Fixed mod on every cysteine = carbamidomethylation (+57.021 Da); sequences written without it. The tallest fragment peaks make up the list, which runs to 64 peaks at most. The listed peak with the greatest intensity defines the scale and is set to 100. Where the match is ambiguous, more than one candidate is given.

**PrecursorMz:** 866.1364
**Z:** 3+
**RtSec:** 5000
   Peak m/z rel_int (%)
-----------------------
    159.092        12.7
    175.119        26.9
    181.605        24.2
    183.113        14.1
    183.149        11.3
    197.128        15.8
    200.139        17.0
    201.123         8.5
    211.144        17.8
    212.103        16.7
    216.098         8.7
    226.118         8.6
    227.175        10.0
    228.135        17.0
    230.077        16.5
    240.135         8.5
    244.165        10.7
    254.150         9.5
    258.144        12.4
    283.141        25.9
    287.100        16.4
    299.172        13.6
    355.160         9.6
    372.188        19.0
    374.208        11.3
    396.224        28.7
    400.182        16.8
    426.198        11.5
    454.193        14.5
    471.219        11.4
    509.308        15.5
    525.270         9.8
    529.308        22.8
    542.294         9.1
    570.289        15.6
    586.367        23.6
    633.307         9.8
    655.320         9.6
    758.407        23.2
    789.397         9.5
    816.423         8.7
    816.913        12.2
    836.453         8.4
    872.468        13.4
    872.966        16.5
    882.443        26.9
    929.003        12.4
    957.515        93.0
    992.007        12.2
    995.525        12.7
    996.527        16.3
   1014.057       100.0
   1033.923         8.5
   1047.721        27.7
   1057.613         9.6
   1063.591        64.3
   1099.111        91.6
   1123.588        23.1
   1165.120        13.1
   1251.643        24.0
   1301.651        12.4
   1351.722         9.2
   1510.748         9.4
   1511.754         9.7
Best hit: GDNIAVIGLIDETIDSRLDLANIR - highly likely
Theoretical neutral mass: 2595.3868 Da
Precursor mass error: +0.2 ppm
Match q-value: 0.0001
From protein: U6 snRNA-associated Sm-like protein LSm8 (l(3)neo7, Q9W087)
Species: Drosophila melanogaster
Precursor neutral mass: 2595.387 Da
Order taken from the database: G1-N3, I10-D11, E12-D15, S16-D19, L20-I23
Assignments:
175.119,y1
200.139,internal NI-CO
227.175,internal LI
228.135,internal NI
230.077,internal DN
287.100,b3
299.172,internal NIA
372.188,a4
400.182,b4
454.193,b5-NH3
471.219,b5
529.308,y9++
542.294,a6
570.289,b6
586.367,y5
758.407,y13++
836.453,b9-NH3
872.468,y15++
872.966,y15++ 13C
929.003,y16++
957.515,y17++
1014.057,y18++
1057.613,y9
1063.591,y19++
1099.111,y20++

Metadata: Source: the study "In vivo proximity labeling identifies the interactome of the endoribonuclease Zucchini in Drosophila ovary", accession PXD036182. Source species: Drosophila melanogaster. Sample conditions: material: ovary; genotype: transgenic Zucchini-TurboID; treatment: bait: Zucchini-TurboID; extract: streptavidin-enriched biotinylated peptides. Digestion protease: trypsin. The instrument in this experiment was Orbitrap Eclipse; ions were fragmented by HCD.